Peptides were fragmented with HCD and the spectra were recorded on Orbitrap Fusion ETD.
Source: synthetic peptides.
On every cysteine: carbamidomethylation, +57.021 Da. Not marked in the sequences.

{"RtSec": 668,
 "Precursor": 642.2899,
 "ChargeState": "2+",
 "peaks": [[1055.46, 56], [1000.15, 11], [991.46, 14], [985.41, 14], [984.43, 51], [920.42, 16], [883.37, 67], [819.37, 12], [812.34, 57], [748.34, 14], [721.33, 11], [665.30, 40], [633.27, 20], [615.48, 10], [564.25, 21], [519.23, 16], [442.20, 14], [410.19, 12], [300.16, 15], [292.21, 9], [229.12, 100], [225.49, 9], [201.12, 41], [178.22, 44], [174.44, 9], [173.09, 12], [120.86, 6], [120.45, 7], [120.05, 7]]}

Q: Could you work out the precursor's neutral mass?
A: 1282.565 Da [(m/z − 1.00728) × 2].

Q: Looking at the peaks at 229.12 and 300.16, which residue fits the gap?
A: The step is 71.04; alanine (A) has residue mass 71.04 and matches it.

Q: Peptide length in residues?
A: 11 residues.

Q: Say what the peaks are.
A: y4 564.25, y5 665.30, y6 812.34, y7 883.37, y7^2+ 442.20, y8 984.43, y9 1055.46, b2 229.12, b3 300.16, y6-64 748.34, y7-64 819.37, y7-64^2+ 410.19, y8-64 920.42, y9-64 991.46, y9-18^2+ 519.23, a2 201.12, internal AT 173.09

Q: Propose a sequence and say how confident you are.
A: {"VEATAM[Oxidation]TTQCR": "very strong, 99%"}

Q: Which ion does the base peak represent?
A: The ion b2 gives the peak at m/z 229.12; it corresponds to the first 2 residues (VE), charge 1+.

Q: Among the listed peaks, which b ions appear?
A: b2 and b3.